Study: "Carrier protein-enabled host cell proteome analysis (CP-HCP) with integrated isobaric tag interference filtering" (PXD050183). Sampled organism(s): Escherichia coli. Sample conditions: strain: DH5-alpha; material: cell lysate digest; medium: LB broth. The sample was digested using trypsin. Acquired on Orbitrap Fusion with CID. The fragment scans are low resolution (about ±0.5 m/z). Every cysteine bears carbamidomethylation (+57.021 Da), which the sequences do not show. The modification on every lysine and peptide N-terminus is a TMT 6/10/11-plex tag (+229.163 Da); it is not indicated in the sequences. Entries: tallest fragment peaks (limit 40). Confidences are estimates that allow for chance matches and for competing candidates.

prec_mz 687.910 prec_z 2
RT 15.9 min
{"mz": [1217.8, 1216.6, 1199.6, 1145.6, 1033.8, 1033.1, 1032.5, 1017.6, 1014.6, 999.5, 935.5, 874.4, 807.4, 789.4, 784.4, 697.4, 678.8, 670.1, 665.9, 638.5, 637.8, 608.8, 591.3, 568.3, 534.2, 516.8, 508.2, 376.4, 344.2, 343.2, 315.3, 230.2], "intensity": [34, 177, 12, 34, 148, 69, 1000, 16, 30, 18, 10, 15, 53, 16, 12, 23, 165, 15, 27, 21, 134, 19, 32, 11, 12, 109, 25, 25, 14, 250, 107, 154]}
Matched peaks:
1032.5  y8
343.2  b1
678.8  prec-H2O^2+
516.8  y8^2+
315.3  a1
807.4  y6
591.3  y4
1014.6  y8-H2O
376.4  y1
697.4  b4
999.5  b8
789.4  y6-H2O
534.2  y3
784.4  b5
First choice: IPQESGGTK 99%
Modified residues: only the fixed ones
Chemical formula: C54[13C]8H105N13[15N]2O19
Calculated mass: 1373.7920 Da
Backbone bonds with an ion: 6 of 8
Protein's organism: Escherichia coli
Residues the ladder does not order: P2-Q3, G7-T8